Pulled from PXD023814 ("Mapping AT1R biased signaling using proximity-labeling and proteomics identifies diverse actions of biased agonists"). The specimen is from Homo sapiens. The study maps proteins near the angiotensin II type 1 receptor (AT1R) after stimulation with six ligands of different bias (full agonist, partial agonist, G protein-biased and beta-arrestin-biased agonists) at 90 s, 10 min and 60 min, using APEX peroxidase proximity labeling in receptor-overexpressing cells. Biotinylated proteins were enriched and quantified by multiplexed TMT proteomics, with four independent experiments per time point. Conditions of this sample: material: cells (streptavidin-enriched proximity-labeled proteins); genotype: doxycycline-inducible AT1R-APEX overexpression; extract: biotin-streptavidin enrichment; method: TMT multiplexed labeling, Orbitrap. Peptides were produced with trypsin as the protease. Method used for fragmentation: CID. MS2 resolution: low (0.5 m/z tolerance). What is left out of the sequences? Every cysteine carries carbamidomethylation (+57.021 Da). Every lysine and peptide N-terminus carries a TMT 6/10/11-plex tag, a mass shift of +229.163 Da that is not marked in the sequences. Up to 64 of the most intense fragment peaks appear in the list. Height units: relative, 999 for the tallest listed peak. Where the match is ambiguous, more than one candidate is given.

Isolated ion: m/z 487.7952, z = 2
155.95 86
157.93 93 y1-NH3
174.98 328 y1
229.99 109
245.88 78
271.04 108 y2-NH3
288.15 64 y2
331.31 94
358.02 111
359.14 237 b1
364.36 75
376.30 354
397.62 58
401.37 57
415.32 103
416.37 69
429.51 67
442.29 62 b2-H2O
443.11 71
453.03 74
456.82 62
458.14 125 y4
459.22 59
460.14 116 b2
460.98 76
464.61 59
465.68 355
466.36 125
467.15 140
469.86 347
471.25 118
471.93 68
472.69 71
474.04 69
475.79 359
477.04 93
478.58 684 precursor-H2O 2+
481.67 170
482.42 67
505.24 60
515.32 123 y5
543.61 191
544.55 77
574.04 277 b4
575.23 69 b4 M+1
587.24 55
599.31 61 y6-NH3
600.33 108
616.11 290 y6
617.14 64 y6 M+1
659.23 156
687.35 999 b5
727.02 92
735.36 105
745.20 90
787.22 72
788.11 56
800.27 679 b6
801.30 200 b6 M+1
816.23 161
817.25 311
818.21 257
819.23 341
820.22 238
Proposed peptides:
1. ETGGILR, high
PTMs: only the fixed ones
Molecular formula: C39[13C]4H76N11[15N]O13
Calculated mass: 973.5759 Da
Mass error: -0.1 ppm
Matched intensity: 43%
Cleavages seen: 6 of 6
Protein: Structural maintenance of chromosomes protein 2 (SMC2, O95347)
Species: Homo sapiens
Measured neutral mass: 973.576 Da
Residues the ladder does not order: none